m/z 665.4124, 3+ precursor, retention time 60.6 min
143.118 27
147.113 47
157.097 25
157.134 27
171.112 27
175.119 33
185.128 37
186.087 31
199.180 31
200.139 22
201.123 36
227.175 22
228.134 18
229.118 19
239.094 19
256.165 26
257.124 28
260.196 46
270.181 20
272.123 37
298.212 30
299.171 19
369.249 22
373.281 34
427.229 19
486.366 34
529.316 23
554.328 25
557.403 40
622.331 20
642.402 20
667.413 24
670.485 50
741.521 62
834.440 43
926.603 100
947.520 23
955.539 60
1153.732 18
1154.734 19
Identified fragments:
147.113,y1 +K
260.196,y2 +L
373.281,y3 +L
486.366,y4 +L
557.403,y5 +A
670.485,y6 +L
741.521,y7 +A
926.603,y9 +GQ
1153.732,y12 +GGI
529.316,b5
642.402,b6 +I
955.539,b11
143.118,int(VA-CO)
157.134,int(AL-CO)
171.112,int(VA)
185.128,int(AL)
186.087,int(GQ)
199.180,int(LL-CO)
227.175,int(LL)
228.134,int(GGI)
256.165,int(ALA)
257.124,int(GQA)
270.181,int(VAV)
298.212,int(LAL)
299.171,int(IGQ)
369.249,int(ALAL)
1154.734,y12+i
Peptide call: MKVAVIGAAGGIGQALALLLK, probability 99%
Theoretical neutral mass: 1993.2122 Da | Precursor error: +1.6 ppm | Explained intensity: 73% | Cleavages seen: 12 of 20 | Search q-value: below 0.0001 | Neutral mass: 1993.215 Da

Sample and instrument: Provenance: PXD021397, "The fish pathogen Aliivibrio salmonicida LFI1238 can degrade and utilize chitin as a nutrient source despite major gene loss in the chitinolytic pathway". Organism: Aliivibrio salmonicida LFI1238. Experimental condition: strain: LFI1238; medium: minimal medium with 1% beta-chitin as sole carbon source; time: mid-exponential phase. Enzyme: trypsin. The instrument in this experiment was Q Exactive; ions were fragmented by HCD.